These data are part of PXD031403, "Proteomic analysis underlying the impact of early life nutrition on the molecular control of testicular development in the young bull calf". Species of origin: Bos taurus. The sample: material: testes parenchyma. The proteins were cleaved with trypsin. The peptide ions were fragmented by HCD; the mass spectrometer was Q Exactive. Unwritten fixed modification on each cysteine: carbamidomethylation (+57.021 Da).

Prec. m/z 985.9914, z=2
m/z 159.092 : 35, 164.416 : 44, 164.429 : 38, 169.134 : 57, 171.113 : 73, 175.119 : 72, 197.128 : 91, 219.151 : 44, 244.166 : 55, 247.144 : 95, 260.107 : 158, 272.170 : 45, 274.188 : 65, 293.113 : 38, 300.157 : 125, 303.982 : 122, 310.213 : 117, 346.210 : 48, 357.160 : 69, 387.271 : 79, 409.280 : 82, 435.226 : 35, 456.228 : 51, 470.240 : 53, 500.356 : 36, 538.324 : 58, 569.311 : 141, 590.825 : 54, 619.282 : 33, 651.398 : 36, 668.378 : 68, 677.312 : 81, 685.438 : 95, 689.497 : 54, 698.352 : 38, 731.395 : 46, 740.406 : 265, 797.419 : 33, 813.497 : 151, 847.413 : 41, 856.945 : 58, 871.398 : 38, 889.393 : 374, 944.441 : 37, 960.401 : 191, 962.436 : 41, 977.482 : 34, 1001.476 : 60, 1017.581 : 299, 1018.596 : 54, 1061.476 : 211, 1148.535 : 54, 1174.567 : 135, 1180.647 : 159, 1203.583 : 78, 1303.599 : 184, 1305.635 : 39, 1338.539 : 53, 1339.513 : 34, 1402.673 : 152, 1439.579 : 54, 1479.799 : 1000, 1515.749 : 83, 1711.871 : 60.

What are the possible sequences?
  VCPVLVELTAPDSNDDVK | 0.99

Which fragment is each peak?
260.107 = b2; 310.213 = internal-PVL; 357.160 = b3; 409.280 = internal-PVLV; 456.228 = b4; 470.240 = internal-CPVL; 538.324 = internal-PVLVE; 569.311 = b5; 668.378 = b6; 677.312 = y6; 797.419 = b7; 889.393 = y8; 977.482 = p-NH3²⁺; 1061.476 = y10; 1174.567 = y11; 1303.599 = y12; 1402.673 = y13; 1515.749 = y14; 1711.871 = y16

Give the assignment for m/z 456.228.
The identity of the m/z 456.228 peak is b4: the first 4 residues (VCPV), charge 1+.

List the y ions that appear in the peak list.
y6, y8, y10, y11, y12, y13, y14 and y16.

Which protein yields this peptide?
Serine/threonine-protein phosphatase 4 regulatory subunit 1 (PPP4R1, A0AAA9RZ41), residues 192 to 209.